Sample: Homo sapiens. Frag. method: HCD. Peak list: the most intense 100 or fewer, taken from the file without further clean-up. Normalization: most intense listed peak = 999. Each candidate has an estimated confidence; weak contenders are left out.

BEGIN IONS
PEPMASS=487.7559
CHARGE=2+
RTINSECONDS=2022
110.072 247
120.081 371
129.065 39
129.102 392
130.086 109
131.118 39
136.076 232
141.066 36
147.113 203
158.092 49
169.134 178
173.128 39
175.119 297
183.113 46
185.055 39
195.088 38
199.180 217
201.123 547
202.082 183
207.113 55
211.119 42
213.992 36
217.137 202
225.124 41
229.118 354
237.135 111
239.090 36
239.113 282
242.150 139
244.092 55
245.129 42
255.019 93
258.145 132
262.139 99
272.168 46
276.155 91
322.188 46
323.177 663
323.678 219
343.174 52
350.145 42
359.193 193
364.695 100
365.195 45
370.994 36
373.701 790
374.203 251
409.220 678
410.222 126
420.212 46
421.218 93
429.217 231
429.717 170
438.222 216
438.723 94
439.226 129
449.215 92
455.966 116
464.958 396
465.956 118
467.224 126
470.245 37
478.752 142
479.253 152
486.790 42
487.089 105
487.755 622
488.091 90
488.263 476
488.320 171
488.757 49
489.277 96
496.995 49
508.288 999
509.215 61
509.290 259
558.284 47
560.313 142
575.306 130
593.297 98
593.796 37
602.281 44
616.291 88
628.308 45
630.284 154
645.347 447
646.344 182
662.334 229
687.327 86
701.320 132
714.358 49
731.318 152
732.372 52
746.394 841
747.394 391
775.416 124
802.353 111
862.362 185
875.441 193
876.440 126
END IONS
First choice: VETHVSFR [almost certain, 99%]
Elemental formula: C43H67N13O13
Calculated mass: 973.4981 Da
Precursor error: -0.9 ppm
Backbone bonds with an ion: 7 of 7
Species: Homo sapiens
Observed mass: 973.497 Da
Peak annotations: 110.072 immonium H, 120.081 immonium F, 158.092 y1-NH3, 175.119 y1, 201.123 a2, 211.119 TH-CO internal, 229.118 b2, 237.135 HV internal, 239.113 TH internal, 322.188 y2, 323.177 y5^2, 323.678 y5^2 13C, 364.695 y6-H2O^2, 365.195 y6-H2O^2 13C, 373.701 y6^2, 374.203 y6^2 13C, 409.220 y3, 410.222 y3 13C, 429.217 y7-H2O^2, 429.717 y7-H2O^2 13C, 438.222 y7^2, 438.723 y7^2 13C, 449.215 b4-H2O, 467.224 b4, 478.752 p-H2O^2, 479.253 p-H2O^2 13C, 487.755 p^2, 508.288 y4, 509.290 y4 13C, 645.347 y5, 746.394 y6, 747.394 y6 13C, 875.441 y7, 876.440 y7 13C